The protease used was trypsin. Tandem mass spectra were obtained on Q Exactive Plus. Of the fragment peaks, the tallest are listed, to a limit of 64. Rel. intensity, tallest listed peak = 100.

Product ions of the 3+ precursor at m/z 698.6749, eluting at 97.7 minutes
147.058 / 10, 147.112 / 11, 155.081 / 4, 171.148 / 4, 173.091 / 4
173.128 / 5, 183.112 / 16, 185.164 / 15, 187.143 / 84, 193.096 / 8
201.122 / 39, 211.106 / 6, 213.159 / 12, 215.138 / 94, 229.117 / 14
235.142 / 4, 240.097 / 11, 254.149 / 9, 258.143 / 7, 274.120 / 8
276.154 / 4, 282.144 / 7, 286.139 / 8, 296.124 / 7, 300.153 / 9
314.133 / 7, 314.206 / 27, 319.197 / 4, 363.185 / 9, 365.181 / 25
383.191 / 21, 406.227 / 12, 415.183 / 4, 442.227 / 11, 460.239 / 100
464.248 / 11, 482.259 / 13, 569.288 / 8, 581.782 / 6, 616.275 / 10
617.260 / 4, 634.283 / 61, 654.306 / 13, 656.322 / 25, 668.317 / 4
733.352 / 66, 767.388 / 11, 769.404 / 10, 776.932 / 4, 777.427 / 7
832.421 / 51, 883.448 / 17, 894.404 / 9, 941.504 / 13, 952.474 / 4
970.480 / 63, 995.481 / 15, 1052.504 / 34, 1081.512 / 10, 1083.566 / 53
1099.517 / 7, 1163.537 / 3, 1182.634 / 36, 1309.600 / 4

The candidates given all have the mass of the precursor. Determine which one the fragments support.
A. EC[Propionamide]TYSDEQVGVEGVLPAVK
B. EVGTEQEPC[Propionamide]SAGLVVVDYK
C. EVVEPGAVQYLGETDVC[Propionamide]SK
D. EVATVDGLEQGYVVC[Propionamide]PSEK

Final answer: D, EVATVDGLEQGYVVC[Propionamide]PSEK. Tally of matched b and y ions: 1 for A, 3 for B, 2 for C and 13 for D.

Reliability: 90%
Explained peaks:
- y(1), 147.11
- y(2), 276.15
- y(3), 363.19
- y(4), 460.24
- y(5), 634.28
- y(6), 733.35
- y(7), 832.42
- y(8), 995.48
- y(9), 1052.50
- y(11), 1309.60
- b(2), 229.12
- b(3), 300.15
- b(11), 1099.52
- y(2)-H2O, 258.14
- y(3)-H2O²⁺, 173.09
- y(4)-H2O, 442.23
- y(5)-H2O, 616.28
- y(5)-NH3, 617.26
- y(10)-NH3, 1163.54
- y(10)-H2O²⁺, 581.78
- b(2)-H2O, 211.11
- b(3)-H2O, 282.14
- b(4)-H2O, 383.19
- b(5)-H2O, 482.26
- b(7)-H2O, 654.31
- b(8)-H2O, 767.39
- b(11)-H2O, 1081.51
- a(2), 201.12
- internal VC[Propionamide], 274.12
- internal DGL, 286.14
- internal PSE-H2O, 296.12
- internal PSE, 314.13
- internal DGLE, 415.18